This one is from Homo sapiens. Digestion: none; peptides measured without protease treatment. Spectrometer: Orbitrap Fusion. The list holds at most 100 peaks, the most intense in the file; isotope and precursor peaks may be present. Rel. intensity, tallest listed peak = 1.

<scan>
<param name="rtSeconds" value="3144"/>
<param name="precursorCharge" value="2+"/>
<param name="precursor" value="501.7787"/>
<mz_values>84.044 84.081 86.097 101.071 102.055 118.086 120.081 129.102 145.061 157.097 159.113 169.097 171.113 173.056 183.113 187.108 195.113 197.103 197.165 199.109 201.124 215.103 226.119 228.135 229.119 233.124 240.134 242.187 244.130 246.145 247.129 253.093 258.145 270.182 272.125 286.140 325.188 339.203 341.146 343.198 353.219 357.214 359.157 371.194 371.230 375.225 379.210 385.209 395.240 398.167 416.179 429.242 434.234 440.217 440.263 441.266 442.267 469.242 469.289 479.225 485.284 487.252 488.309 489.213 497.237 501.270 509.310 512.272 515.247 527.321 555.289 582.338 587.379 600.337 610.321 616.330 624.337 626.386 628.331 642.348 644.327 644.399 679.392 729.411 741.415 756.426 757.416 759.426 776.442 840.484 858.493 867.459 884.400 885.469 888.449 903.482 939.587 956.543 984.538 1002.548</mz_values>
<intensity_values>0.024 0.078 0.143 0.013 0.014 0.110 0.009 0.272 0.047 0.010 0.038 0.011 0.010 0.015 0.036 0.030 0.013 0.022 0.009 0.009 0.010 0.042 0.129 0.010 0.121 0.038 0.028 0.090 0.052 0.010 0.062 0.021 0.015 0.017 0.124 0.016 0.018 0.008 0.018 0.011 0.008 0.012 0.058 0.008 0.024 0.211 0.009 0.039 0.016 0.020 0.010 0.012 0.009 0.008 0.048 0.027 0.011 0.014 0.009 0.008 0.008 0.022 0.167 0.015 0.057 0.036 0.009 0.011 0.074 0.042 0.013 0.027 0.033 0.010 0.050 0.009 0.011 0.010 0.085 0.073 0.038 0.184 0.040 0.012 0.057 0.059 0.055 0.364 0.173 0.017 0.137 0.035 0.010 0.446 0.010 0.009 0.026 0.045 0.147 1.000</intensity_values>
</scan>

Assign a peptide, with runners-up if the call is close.
GSVDGVIKEV (confident, 99%)

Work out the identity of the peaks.
84.04 imm E-H2O, 84.08 imm K-NH3, 86.10 imm L/I, 102.06 imm E, 118.09 y1, 129.10 int(GV-CO), 145.06 b2, 157.10 int(GV), 159.11 int(SV-CO), 169.10 int(SV-H2O), 173.06 int(DG), 187.11 int(SV), 215.10 int(VD), 226.12 b3-H2O, 229.12 y2-H2O, 240.13 int(KE-H2O), 242.19 int(IK), 244.13 b3, 247.13 y2, 258.15 int(KE), 270.18 int(GVI), 272.13 int(VDG), 341.15 b4-H2O, 353.22 int(IKE-H2O), 357.21 y3-H2O, 359.16 b4, 371.19 int(VDGV), 371.23 int(IKE), 375.23 y3, 385.21 int(DGVI), 398.17 b5-H2O, 416.18 b5, 434.23 b9-H2O++, 487.25 a6, 488.31 y4, 497.24 b6-H2O, 515.25 b6, 587.38 y5, 600.34 a7, 610.32 b7-H2O, 626.39 y6-H2O, 628.33 b7, 644.40 y6, 741.42 y7-H2O, 756.43 b8, 759.43 y7, 840.48 y8-H2O, 858.49 y8, 867.46 b9-H2O, 885.47 b9, 1002.55 precursor